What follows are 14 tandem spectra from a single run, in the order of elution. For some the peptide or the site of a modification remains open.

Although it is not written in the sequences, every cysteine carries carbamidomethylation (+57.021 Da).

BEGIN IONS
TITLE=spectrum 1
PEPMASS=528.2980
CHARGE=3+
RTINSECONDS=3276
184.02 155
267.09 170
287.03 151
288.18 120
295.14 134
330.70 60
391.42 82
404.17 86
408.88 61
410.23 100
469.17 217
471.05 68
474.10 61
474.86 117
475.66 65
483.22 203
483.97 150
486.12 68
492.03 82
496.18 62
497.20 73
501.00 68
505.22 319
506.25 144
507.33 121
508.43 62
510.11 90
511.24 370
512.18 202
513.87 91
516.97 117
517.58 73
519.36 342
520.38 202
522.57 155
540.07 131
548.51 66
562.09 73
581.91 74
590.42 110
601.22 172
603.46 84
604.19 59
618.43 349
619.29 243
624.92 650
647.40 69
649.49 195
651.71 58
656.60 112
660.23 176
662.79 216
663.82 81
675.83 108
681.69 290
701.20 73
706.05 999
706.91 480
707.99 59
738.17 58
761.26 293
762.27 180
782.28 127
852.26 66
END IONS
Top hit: TAISHVENLITGVTK - high
Modified residues: none | Bond coverage: 7 of 14
Matched peaks: 706.05 [y13(2+)]; 618.43 [y6]; 505.22 [y5]; 483.22 [b9(2+)]; 649.49 [y12(2+)]; 522.57 [parent-H2O(3+)]; 506.25 [y5 isotope]; 540.07 [b10(2+)]; 590.42 [b11(2+)]; 510.11 [b5]; 404.17 [y4]; 852.26 [b8]

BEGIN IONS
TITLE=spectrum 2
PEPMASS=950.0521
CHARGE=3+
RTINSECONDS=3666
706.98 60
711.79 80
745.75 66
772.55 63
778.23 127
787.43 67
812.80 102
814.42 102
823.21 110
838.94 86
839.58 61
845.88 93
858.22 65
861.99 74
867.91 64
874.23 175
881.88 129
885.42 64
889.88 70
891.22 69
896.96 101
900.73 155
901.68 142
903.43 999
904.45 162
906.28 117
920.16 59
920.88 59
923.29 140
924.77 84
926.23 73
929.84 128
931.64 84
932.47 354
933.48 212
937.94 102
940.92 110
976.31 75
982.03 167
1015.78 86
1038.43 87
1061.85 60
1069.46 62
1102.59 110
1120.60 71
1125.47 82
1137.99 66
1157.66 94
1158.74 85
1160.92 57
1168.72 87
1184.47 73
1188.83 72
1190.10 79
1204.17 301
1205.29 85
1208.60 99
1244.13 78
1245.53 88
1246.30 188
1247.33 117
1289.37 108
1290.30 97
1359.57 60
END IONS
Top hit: IDEN[Deamidated]GDLQCSYHGWSFDGCGLCTR - low; or IDENGDLQ[Deamidated]CSYHGWSFDGCGLCTR - very low
Same sequence; the site is what is uncertain.
Matched peaks, assuming the first: 1246.30 [y21(2+)]; 982.03 [y16(2+)]; 1102.59 [y18(2+)]; 823.21 [y7]; 838.94 [b14(2+)]; 745.75 [b13(2+)]

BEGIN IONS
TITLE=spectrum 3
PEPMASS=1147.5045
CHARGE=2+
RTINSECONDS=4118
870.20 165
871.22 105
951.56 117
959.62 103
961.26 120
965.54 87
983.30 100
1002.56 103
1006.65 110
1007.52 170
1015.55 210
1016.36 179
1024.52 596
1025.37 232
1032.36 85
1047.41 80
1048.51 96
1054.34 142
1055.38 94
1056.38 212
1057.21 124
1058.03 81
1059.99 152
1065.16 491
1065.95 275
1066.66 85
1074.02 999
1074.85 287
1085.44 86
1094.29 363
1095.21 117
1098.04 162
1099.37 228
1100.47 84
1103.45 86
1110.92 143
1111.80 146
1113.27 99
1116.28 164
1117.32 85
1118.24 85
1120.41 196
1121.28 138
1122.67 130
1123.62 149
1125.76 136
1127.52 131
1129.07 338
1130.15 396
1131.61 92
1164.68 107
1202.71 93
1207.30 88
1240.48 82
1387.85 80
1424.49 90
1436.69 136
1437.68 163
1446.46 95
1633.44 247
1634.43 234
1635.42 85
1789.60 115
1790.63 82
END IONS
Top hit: VNYANVSTNNYALDEVEEVE and a sodium ion in place of a proton (+21.982 Da), position not fixed by the fragments - low
Matched peaks: 870.20 [y7]; 1054.34 [y9]; 1789.60 [b16]; 871.22 [y7 isotope]; 983.30 [y8]; 1055.38 [y9 isotope]; 1424.49 [b13]; 1240.48 [b11]; 1790.63 [b16 isotope]

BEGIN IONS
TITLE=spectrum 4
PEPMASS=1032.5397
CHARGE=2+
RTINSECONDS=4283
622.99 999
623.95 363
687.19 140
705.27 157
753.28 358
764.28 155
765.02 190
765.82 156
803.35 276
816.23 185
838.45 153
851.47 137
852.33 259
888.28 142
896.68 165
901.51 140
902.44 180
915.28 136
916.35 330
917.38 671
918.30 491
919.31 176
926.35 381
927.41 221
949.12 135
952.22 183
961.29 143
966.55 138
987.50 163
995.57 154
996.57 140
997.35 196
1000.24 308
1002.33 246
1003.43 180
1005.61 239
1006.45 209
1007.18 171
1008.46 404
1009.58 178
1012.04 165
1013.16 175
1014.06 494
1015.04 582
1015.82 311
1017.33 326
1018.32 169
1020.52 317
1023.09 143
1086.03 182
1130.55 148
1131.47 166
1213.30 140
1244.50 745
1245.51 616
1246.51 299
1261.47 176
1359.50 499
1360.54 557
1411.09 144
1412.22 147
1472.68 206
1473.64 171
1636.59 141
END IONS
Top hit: TPMVYLNN[Deamidated]IVDGSVASIAAK - low; or TPMVYLN[Deamidated]NIVDGSVASIAAK - very low
Same sequence; the site is what is uncertain.
Matched peaks, assuming the first: 1245.51 [y13]; 1359.50 [y14]; 918.30 [y10]; 916.35 [b8-H2O]; 1017.33 [y11]; 1246.51 [y13 isotope]; 803.35 [y9]; 1472.68 [y15]; 919.31 [y10 isotope]; 1261.47 [b11]; 1473.64 [y15 isotope]; 1018.32 [y11 isotope]; 705.27 [b6]; 1130.55 [y12]; 687.19 [b6-H2O]

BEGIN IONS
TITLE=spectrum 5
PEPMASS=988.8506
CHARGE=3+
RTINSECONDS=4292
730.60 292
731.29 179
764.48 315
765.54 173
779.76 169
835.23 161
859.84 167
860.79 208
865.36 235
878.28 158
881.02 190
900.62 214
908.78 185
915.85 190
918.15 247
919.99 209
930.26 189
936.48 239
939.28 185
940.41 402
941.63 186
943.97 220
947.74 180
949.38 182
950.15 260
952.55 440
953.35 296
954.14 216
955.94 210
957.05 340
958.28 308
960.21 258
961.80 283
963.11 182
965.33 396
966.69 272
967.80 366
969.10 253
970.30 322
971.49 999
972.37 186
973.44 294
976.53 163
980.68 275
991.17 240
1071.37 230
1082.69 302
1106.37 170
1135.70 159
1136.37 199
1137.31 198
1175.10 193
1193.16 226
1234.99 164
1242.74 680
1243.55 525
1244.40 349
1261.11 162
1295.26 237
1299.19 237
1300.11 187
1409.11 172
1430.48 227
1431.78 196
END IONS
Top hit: AASHITLECALQTHPNITLIGEEVFAK with an M+1 precursor - moderate
Matched peaks: 1242.74 [y22(2+)]; 965.33 [y26(3+) or b9-H2O]; 991.17 [y18(2+)]; 1299.19 [y23(2+)]; 1071.37 [y19(2+)]; 835.23 [y15(2+)]; 1135.70 [y20(2+)]

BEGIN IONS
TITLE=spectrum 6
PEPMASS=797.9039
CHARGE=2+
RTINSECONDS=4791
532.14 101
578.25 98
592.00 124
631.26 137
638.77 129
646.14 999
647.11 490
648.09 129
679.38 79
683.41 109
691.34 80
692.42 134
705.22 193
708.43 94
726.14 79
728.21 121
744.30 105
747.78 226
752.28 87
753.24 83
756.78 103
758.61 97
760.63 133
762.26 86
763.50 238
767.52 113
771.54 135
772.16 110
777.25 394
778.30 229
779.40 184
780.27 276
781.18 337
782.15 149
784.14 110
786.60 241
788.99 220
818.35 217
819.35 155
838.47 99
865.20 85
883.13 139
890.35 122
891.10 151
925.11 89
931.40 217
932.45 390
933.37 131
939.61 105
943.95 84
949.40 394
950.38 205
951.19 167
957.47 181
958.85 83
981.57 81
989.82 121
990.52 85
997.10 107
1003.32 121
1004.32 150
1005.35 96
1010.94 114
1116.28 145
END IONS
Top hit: IMFTVLLMPN[Deamidated]GSDR - very low
Matched peaks: 646.14 [y6]; 647.11 [y6 isotope]; 777.25 [y7]; 949.40 [b8]; 778.30 [y7 isotope]; 788.99 [parent-H2O(2+)]; 931.40 [b8-H2O]; 818.35 [b7]; 950.38 [b8 isotope]; 705.22 [b6]; 890.35 [y8]; 1003.32 [y9]

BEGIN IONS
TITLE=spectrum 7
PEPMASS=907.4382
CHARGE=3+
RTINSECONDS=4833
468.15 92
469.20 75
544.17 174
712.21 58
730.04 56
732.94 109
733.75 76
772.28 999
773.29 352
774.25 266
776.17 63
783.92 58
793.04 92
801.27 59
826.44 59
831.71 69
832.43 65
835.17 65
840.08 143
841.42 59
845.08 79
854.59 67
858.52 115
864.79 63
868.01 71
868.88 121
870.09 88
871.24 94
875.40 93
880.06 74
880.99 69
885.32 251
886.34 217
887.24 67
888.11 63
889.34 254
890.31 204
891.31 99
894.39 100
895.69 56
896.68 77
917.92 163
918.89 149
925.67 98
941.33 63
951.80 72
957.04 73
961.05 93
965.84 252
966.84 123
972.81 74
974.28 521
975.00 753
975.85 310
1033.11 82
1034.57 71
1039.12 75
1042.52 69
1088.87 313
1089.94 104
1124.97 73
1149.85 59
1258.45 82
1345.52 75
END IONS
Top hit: LVHEPPNYFGDFFDGVLPMPANSR with an M+1 precursor - high
Modified residues: none | Bond coverage: 5 of 23
Matched peaks: 772.28 [y7]; 974.28 [b17(2+)]; 773.29 [y7 isotope]; 1088.87 [b19(2+)]; 965.84 [b17-NH3(2+) or b17-H2O(2+)]; 885.32 [y8 or y16(2+)]; 544.17 [y5]; 917.92 [b16(2+)]; 840.08 [b14(2+)]; 868.88 [b15(2+)]

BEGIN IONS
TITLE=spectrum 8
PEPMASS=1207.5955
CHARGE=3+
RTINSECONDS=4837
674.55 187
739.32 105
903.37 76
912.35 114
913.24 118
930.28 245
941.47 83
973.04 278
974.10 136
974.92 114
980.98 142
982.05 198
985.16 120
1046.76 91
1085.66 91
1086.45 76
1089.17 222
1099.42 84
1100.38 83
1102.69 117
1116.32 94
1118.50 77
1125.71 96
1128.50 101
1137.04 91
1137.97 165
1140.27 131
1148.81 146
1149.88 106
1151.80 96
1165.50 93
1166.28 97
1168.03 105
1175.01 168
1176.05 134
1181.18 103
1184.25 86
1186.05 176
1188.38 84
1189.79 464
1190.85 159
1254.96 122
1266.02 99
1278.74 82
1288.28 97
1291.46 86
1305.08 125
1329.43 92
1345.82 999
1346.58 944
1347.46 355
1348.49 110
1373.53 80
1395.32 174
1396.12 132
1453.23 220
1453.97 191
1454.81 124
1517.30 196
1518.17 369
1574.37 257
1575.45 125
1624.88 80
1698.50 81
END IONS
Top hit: DSVATLEDVPFVDNDVTLDKVPPVGQSLYDESR with an M+1 precursor - low
Matched peaks: 1345.82 [y24(2+)]; 930.28 [b9]; 1517.30 [y27(2+)]; 1395.32 [y25(2+)]; 912.35 [b9-H2O]; 1116.32 [y20(2+)]; 1329.43 [y12-H2O]; 1137.04 [b21(2+)]

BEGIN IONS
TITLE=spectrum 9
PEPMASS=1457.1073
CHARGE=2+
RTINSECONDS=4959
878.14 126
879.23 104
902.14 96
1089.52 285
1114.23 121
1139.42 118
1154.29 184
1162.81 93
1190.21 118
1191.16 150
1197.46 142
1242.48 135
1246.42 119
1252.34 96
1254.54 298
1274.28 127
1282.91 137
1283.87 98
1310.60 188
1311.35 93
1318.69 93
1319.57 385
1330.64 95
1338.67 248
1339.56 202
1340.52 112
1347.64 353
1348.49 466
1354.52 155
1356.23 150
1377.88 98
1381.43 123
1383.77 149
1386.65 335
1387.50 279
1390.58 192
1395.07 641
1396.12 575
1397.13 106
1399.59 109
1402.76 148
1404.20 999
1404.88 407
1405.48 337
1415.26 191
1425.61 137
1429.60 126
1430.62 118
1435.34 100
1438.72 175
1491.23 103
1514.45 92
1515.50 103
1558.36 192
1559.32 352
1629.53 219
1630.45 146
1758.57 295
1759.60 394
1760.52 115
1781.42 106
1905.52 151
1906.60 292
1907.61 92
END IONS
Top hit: NEELAANYLLDHMDEFENEDDEGLS with an M+1 precursor - moderate; or NEELAANYLLDHMDEFDNEEDEGLS with an M+1 precursor - very low
The evidence is split between these peptides.
Matched peaks, assuming the first: 1404.20 [b24(2+)]; 1759.60 [b15 isotope]; 1347.64 [b23(2+)]; 1758.57 [b15]; 1629.53 [b14]; 1154.29 [y10]; 1905.52 [b16]; 1630.45 [b14 isotope]; 878.14 [y8]; 1246.42 [b11]; 1399.59 [y24(2+)]; 1781.42 [y15]; 1515.50 [b13 isotope]; 1514.45 [b13]

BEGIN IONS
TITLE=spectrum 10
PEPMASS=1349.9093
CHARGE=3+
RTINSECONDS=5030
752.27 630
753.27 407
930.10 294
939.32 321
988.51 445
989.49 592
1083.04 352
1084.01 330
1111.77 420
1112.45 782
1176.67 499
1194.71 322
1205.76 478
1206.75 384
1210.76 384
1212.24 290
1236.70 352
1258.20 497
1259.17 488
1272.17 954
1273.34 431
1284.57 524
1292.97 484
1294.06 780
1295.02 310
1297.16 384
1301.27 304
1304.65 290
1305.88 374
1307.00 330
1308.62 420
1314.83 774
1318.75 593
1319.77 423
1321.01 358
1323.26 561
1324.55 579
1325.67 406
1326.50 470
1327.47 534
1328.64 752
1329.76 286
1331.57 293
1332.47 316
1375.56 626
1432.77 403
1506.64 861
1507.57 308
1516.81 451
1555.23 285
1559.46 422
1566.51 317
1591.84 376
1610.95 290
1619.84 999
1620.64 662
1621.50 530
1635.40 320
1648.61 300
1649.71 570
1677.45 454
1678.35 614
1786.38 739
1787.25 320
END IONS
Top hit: SFNEGCDGGLM[Oxidation]DYAYEFVVQN[Deamidated]HGIDTEDDYPFLGR - low; or SFNEGCDGGLM[Oxidation]DYAYEFVVQ[Deamidated]NHGIDTEDDYPFLGR - very low
Same sequence; the site is what is uncertain.
Matched peaks, assuming the first: 1619.84 [y28(2+)]; 1272.17 [y33(3+)]; 1506.64 [y25(2+)]; 1112.45 [y19(2+)]; 1294.06 [y22(2+)]; 752.27 [y6]; 1375.56 [y23(2+)]; 1327.47 [y11]; 1176.67 [y20(2+)]; 1258.20 [y21(2+)]; 1677.45 [y29(2+)]; 1432.77 [y24(2+)]; 1648.61 [b29(2+)]; 1212.24 [y10]; 1304.65 [b23(2+)]; 1610.95 [y28-H2O(2+)]

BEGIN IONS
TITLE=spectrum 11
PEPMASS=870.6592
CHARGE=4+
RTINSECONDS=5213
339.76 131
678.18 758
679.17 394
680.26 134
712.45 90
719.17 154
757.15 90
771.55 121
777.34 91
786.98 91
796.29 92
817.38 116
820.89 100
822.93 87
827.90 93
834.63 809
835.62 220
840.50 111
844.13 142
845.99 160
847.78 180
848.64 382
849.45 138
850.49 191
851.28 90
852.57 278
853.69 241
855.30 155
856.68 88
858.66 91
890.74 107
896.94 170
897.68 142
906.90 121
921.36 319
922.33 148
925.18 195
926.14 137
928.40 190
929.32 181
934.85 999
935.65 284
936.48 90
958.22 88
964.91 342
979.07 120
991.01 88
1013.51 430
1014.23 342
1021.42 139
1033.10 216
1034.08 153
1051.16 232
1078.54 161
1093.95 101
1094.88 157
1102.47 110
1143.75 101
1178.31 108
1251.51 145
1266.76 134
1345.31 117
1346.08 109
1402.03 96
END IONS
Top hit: VLDFCSHHPESLNTFAWLFDDVGIPQDYR with an M+1 precursor - high
Modified residues: only the fixed ones | Bond coverage: 8 of 28
Matched peaks: 934.85 [b24(3+)]; 678.18 [y5]; 679.17 [y5 isotope]; 921.36 [y15(2+)]; 928.40 [b16(2+)]; 847.78 [y14(2+)]; 896.94 [b23(3+)]; 1021.42 [b17(2+)]; 1266.76 [b21(2+)]; 339.76 [y5(2+)]; 1102.47 [b28(3+)]

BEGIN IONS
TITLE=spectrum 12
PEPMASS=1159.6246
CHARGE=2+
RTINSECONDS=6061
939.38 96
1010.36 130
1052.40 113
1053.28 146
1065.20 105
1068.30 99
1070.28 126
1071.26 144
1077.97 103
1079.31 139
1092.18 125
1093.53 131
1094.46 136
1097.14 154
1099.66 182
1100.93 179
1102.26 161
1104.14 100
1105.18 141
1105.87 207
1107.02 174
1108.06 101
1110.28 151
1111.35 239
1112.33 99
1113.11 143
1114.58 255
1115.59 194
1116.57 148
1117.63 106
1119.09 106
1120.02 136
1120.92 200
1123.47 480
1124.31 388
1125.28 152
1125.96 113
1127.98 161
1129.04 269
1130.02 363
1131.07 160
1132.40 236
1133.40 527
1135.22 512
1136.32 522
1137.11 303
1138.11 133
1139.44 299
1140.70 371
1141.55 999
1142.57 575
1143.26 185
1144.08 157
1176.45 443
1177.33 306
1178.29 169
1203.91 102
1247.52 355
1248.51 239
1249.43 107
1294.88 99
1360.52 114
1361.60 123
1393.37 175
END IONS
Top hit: MTIINAISLLAPVMGAEITCAK with an M+1 precursor - very low
Matched peaks: 1141.55 [b11]; 1142.57 [b11 isotope]; 1176.45 [y11]; 1247.52 [y12]; 1177.33 [y11 isotope]; 1248.51 [y12 isotope]; 1079.31 [y10]; 1360.52 [y13]; 939.38 [b9-H2O]

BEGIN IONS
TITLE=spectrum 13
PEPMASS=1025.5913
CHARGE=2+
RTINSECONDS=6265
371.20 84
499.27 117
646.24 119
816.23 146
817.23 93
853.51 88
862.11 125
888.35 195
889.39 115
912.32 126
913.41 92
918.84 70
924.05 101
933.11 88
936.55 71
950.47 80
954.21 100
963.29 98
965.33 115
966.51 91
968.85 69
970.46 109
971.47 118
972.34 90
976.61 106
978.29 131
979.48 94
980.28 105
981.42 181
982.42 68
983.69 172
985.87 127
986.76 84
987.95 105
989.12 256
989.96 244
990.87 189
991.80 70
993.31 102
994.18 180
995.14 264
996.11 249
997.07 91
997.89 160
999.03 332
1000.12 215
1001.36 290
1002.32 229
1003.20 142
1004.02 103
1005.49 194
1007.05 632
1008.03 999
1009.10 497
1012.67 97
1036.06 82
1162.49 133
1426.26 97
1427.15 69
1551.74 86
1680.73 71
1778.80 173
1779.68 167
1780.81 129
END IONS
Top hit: DLVPIVADLLINQFGAVPR - low; or DLVPVVAEILINQFGAVPR - very low
The evidence is split between these peptides.
Matched peaks, assuming the first: 1001.36 [y9]; 1002.32 [y9 isotope]; 888.35 [y8]; 1778.80 [b17]; 1779.68 [b17 isotope]; 1162.49 [b11]; 862.11 [y16(2+)]; 646.24 [y6]; 499.27 [y5]; 889.39 [y8 isotope]; 1551.74 [b14]; 371.20 [y3]; 936.55 [b9]

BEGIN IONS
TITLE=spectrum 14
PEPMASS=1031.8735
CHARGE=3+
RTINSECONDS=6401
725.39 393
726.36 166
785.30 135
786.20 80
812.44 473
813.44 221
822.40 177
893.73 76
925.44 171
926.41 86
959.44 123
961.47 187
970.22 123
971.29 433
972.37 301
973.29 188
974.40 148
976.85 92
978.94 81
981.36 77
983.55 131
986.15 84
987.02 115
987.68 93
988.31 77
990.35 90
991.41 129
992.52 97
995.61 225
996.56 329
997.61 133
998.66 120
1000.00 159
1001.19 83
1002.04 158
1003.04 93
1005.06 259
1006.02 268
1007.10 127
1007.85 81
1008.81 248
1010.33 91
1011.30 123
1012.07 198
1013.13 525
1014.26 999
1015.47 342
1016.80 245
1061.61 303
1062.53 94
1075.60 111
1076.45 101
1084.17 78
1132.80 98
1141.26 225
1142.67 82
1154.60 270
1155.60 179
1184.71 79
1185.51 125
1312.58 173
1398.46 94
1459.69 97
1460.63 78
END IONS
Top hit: DLAAVTDVWPSTSAFDGYLSALSPLQLVR with an M+1 precursor - high
Modified residues: none | Bond coverage: 8 of 28
Matched peaks: 1013.13 [y19(2+)]; 812.44 [y7]; 971.29 [b9]; 725.39 [y6]; 996.56 [y9]; 1061.61 [y20(2+)]; 972.37 [b9 isotope]; 1154.60 [y21(2+)]; 1141.26 [b22(2+)]; 813.44 [y7 isotope]; 925.44 [y8]; 726.36 [y6 isotope]; 785.30 [b8]; 997.61 [y9 isotope]; 1075.60 [b21-H2O(2+)]; 1459.69 [b28(2+)]; 926.41 [y8 isotope]; 786.20 [b8 isotope]; 1184.71 [b23(2+)]

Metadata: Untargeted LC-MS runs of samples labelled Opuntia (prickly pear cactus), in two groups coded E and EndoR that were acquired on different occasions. The sample was digested using trypsin. Fragmentation = CID. The fragment scans are low resolution (about ±0.5 m/z).